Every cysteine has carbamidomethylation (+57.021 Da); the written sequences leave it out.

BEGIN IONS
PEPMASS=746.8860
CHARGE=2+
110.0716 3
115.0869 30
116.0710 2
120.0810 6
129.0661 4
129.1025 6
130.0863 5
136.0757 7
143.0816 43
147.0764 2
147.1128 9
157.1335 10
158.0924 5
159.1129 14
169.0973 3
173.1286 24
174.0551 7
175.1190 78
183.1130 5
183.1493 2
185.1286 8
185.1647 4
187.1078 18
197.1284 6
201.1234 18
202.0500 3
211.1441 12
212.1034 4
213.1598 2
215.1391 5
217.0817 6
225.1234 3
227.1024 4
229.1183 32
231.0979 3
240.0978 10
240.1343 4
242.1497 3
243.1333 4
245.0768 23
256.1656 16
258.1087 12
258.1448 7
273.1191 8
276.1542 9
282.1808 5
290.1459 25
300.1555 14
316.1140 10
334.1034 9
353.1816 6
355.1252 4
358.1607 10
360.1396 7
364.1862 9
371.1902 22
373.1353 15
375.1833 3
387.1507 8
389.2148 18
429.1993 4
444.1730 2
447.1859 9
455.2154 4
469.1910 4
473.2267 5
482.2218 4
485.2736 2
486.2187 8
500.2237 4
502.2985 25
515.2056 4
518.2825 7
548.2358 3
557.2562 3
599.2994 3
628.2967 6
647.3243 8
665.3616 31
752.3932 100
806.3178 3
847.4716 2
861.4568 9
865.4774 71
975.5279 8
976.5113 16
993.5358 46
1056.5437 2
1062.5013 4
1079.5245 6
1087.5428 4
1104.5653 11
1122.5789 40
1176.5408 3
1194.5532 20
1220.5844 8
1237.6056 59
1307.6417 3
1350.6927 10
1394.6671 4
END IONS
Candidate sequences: {"AALDEQLSYLVDR": "confident, 99%"}
Modified residues: none
Calculated monoisotopic mass: 1491.7569 Da
Precursor mass error: +0.4 ppm
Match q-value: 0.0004
Observed mass: 1491.757 Da
Fragment annotation: 175.1190 (y1) | 290.1459 (y2) | 389.2148 (y3) | 502.2985 (y4) | 665.3616 (y5) | 752.3932 (y6) | 865.4774 (y7) | 993.5358 (y8) | 1122.5789 (y9) | 1237.6056 (y10) | 1350.6927 (y11) | 143.0816 (b2) | 256.1656 (b3) | 371.1902 (b4) | 628.2967 (b6) | 1104.5653 (b10) | 158.0924 (y1-NH3) | 273.1191 (y2-NH3) | 485.2736 (y4-NH3) | 847.4716 (y7-H2O) | 975.5279 (y8-H2O) | 976.5113 (y8-NH3) | 1220.5844 (y10-NH3) | 353.1816 (b4-H2O) | 482.2218 (b5-H2O) | 115.0869 (a2) | 157.1335 (int(AL-CO)) | 173.1286 (int(LS-CO)) | 183.1130 (int(LS-H2O)) | 185.1286 (int(AL)) | 185.1647 (int(LV-CO)) | 201.1234 (int(LS)) | 213.1598 (int(LV)) | 217.0817 (int(DE-CO)) | 229.1183 (int(LD)) | 240.0978 (int(EQ-H2O)) | 242.1497 (int(QL)) | 245.0768 (int(DE)) | 258.1087 (int(EQ)) | 300.1555 (int(ALD)) | 355.1252 (int(DEQ-H2O)) | 358.1607 (int(LDE)) | 364.1862 (int(LSY)) | 373.1353 (int(DEQ)) | 429.1993 (int(ALDE)) | 486.2187 (int(LDEQ)) | 136.0757 (imm Y)

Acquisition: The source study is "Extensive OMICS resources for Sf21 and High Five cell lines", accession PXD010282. The study covers Spodoptera frugiperda and Trichoplusia ni. Experimental condition: strain: Sf21; material: cells; extract: tryptic peptides, high pH reversed-phase prefractionated; method: MaxQuant Andromeda peak list, HCD FTMS. Proteins were digested with trypsin. The software merged each recognised isotope cluster into one peak at charge 1.